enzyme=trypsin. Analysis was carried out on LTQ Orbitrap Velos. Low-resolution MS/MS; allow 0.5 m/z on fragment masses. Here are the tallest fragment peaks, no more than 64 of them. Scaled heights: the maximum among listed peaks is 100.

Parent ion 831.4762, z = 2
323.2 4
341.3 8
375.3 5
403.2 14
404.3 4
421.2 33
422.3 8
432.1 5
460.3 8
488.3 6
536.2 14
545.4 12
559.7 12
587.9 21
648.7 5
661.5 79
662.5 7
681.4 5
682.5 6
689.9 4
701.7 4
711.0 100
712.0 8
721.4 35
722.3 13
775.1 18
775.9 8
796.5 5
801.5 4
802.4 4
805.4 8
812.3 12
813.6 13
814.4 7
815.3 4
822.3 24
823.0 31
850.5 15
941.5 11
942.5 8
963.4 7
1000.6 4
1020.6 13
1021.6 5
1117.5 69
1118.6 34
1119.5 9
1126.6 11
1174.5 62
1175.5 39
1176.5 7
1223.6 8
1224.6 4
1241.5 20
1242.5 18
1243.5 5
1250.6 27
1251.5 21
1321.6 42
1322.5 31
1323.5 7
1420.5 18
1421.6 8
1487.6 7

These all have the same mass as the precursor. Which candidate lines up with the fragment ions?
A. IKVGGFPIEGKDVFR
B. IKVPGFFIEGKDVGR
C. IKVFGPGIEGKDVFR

Choose C, IKVFGPGIEGKDVFR.

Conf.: confident
Fragment annotation:
323.2: b3-H2O
341.3: b3
403.2: y3-H2O
404.3: y3-H2O M+1
421.2: y3
422.3: y3 M+1
460.3: a4
488.3: b4
536.2: y4
545.4: b5
559.7: y10²⁺
587.9: y11²⁺
661.5: y12²⁺
681.4: b7-H2O
711.0: y13²⁺
721.4: y6
722.3: y6 M+1
775.1: y14²⁺
812.3: b8
822.3: parent-H2O²⁺
850.5: y7
941.5: b9
942.5: b9 M+1
963.4: y8
1020.6: y9
1021.6: y9 M+1
1117.5: y10
1118.6: y10 M+1
1126.6: b11
1174.5: y11
1175.5: y11 M+1
1223.6: b12-H2O
1241.5: b12
1242.5: b12 M+1
1321.6: y12
1322.5: y12 M+1
1420.5: y13
1421.6: y13 M+1
1487.6: b14